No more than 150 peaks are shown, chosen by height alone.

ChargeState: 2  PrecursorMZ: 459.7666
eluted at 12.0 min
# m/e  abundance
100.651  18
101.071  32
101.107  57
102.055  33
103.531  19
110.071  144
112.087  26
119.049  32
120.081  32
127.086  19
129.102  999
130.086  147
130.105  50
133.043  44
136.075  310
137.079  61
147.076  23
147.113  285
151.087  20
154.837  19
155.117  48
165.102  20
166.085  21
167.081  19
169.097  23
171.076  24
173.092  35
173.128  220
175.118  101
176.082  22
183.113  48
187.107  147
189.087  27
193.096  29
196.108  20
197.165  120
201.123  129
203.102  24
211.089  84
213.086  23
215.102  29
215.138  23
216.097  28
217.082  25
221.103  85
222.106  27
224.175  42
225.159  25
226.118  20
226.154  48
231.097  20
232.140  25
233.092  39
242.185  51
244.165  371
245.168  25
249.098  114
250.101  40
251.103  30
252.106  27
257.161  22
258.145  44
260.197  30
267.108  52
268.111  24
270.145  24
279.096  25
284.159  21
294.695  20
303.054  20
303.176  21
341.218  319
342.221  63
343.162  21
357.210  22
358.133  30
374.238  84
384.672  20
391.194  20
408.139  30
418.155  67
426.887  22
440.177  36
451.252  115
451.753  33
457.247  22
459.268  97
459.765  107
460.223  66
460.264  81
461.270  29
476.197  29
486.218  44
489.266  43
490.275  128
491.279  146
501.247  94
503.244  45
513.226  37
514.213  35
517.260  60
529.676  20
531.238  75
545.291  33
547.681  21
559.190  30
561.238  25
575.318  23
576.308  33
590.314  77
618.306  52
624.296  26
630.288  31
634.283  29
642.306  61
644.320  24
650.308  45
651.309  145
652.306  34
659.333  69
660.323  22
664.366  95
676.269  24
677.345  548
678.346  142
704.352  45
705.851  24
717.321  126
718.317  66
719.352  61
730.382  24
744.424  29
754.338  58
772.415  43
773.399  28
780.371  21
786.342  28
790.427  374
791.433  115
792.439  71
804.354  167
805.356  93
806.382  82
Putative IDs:
- KLSTDNLK: 0.99
Modifications: none; Error: +0.5 ppm; Backbone bonds with an ion: 7 of 7; Source protein: Titin-like isoform X3 (LOC116288075, A0A6P8HDK5); Residues: 14150-14157; Residues whose order the peaks leave open: none
Identified fragments: 101.107 is a1 | 129.102 is y1-H2O | 130.086 is y1-NH3 | 130.105 is y1-H2O 13C | 147.113 is y1 | 224.175 is b2-H2O | 225.159 is b2-NH3 | 242.185 is b2 | 260.197 is y2 | 343.162 is int. DNL | 357.210 is y3-NH3 | 374.238 is y3 | 418.155 is int. STDN | 451.252 is prec-NH3 2+ | 451.753 is prec-NH3 2+ 13C | 459.765 is prec 2+ | 460.264 is prec 2+ 13C | 489.266 is y4 | 545.291 is b5 | 590.314 is y5 | 642.306 is b6-NH3 | 659.333 is b6 | 660.323 is y6-NH3 | 677.345 is y6 | 678.346 is y6 13C | 744.424 is a7 | 772.415 is b7 | 773.399 is y7-NH3 | 790.427 is y7 | 791.433 is y7 13C | 792.439 is y7 13C2

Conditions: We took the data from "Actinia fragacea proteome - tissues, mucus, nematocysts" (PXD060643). The sample material stems from Actinia fragacea. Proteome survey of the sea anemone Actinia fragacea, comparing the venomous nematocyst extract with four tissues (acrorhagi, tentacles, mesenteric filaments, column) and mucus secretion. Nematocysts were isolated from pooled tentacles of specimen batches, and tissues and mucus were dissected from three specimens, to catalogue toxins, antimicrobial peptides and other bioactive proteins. Recorded for this sample: material: nematocysts; extract: SDT buffer protein extract, trypsin digest. Protease: trypsin. Run on Q Exactive HF.